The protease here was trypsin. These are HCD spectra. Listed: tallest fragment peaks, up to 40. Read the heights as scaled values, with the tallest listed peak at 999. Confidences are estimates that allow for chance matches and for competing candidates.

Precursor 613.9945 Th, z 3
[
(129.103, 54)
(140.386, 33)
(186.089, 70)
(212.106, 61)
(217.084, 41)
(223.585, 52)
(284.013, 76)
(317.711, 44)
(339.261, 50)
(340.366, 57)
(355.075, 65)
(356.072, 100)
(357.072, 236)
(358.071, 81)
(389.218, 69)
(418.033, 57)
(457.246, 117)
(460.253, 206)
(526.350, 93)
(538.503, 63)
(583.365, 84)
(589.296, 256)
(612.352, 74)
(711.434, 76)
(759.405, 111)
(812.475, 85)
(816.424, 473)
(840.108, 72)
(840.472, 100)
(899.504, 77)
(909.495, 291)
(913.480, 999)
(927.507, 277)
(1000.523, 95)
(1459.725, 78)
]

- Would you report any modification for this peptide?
  No, there is none to report.

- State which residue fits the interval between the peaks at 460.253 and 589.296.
  Gap of 129.043 observed, consistent with residue mass 129.043 for glutamate (E).

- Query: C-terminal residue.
  Lysine, symbol K.

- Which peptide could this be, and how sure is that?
  KRAAVGQESPGGLEAGNAK (confidence 99%)

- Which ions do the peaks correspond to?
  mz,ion
389.218,y4
460.253,y5
589.296,y6
759.405,y8
816.424,y9
913.480,y10
457.246,y10++
1000.523,y11
526.350,b5
583.365,b6
711.434,b7
840.472,b8
927.507,b9
129.103,y1-H2O
909.495,b9-H2O
812.475,a8
186.089,int. GQ
212.106,int. PGG
217.084,int. ES